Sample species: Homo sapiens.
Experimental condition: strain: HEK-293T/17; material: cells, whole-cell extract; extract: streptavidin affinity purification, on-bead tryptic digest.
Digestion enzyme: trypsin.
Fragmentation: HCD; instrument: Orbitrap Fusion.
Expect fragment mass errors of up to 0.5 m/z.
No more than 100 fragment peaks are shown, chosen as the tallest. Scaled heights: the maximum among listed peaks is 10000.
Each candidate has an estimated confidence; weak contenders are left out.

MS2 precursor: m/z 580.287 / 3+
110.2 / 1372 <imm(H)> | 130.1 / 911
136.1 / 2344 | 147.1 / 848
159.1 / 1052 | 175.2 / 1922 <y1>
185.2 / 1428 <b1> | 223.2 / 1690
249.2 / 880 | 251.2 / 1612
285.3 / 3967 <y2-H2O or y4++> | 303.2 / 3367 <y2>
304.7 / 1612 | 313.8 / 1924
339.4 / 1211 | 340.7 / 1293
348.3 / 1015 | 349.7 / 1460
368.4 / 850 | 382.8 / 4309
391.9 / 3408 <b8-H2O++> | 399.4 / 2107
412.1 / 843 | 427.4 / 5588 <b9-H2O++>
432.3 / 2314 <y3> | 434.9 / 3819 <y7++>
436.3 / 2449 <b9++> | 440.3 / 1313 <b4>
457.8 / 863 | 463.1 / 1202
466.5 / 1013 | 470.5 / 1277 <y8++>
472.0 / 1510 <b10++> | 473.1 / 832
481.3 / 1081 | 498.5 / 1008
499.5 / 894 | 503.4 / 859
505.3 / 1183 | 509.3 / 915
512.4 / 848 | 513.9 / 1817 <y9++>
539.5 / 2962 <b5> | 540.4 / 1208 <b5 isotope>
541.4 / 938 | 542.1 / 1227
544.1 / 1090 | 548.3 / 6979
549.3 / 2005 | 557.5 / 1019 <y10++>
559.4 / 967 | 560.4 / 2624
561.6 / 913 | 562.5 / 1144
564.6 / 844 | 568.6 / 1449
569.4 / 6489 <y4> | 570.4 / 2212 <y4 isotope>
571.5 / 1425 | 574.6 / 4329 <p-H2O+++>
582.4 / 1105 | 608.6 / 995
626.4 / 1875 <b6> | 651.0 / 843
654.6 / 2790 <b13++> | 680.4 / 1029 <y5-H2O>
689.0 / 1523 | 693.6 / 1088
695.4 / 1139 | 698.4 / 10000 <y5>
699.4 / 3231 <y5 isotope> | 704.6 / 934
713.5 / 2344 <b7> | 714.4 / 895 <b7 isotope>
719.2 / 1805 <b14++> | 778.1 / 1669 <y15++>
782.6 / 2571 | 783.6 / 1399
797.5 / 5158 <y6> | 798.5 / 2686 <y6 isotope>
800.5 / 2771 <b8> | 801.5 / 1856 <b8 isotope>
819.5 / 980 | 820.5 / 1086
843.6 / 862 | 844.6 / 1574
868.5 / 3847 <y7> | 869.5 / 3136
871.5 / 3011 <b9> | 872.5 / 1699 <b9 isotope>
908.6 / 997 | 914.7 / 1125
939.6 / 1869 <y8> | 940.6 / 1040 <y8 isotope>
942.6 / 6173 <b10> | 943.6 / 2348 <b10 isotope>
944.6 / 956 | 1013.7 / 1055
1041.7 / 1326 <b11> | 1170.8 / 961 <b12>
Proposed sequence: (fo)-RPASVSSSAAVEHEQR
Posterior probability: 40%
Not ruled out: RPAS(fo)VSSSAAVEHEQR (20%)
The fragments leave the site open.
Measured neutral mass: 1737.839 Da